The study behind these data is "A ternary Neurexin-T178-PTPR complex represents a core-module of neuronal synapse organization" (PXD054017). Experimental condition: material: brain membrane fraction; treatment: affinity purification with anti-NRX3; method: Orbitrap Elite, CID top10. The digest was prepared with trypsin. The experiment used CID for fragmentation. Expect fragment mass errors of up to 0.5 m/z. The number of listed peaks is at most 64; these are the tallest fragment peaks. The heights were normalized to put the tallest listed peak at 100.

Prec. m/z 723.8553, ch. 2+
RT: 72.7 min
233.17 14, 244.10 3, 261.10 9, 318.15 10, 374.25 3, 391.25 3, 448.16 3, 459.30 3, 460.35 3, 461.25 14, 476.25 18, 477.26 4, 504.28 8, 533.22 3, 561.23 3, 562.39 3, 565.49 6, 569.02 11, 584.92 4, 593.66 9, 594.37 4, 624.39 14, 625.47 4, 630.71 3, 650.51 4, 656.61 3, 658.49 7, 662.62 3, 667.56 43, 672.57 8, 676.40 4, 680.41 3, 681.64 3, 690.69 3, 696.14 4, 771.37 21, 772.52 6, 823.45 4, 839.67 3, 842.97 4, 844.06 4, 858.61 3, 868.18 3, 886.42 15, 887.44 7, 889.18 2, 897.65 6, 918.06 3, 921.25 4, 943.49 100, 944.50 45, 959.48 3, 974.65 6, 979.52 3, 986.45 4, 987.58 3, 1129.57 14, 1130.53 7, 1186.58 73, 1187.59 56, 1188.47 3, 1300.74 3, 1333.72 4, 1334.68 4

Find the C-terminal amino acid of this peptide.
The residue is lysine (K).

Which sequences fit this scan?
IFGWGDFYSNIK (confidence 0.99)

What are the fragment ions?
374.25	y3
461.25	y4
624.39	y5
771.37	y6
886.42	y7
943.49	y8
1129.57	y9
1186.58	y10
593.66	y10^2+
1333.72	y11
667.56	y11^2+
261.10	b2
318.15	b3
504.28	b4
561.23	b5
676.40	b6
823.45	b7
986.45	b8
1300.74	b11
233.17	a2
476.25	a4
533.22	a5
625.47	y5 iso1
772.52	y6 iso1
887.44	y7 iso1
944.50	y8 iso1
987.58	b8 iso1
1130.53	y9 iso1
1334.68	y11 iso1